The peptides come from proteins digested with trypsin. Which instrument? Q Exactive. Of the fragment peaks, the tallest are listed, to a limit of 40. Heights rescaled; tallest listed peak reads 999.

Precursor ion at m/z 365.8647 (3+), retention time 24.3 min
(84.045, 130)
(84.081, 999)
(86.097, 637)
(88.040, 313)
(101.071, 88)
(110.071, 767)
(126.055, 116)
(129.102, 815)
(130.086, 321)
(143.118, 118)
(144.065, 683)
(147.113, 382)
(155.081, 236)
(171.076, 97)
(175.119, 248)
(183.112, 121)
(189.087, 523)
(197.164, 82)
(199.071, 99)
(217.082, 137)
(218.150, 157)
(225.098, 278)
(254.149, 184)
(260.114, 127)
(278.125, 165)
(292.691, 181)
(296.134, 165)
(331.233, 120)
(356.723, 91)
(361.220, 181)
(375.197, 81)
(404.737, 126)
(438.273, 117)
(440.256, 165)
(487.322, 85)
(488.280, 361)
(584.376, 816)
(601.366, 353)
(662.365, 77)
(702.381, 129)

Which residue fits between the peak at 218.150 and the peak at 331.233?
The interval measures 113.083 and matches leucine or isoleucine (L/I), residue mass 113.084.

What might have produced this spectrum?
DTASHPGVLAK
Estimated confidence: 0.99
Lower-ranked matches: none

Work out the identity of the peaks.
imm. K-NH3 at 84.08, imm. L/I at 86.10, a_1 at 88.04, imm. H at 110.07, y_1-H2O at 129.10, y_1-NH3 at 130.09, y_1 at 147.11, internal-PG at 155.08, a_2 at 189.09, b_2-H2O at 199.07, b_2 at 217.08, y_2 at 218.15, internal-SH at 225.10, internal-PGV at 254.15, internal-ASH-H2O at 278.13, y_6++ at 292.69, internal-ASH at 296.13, y_3 at 331.23, y_7++ at 361.22, y_8++ at 404.74, internal-PGVLA at 438.27, y_9++ at 440.26, y_5 at 487.32, y_6 at 584.38

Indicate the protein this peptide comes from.
Short-chain dehydrogenase (RAM_01160, A0A9R0NQF9), residues 69 to 79.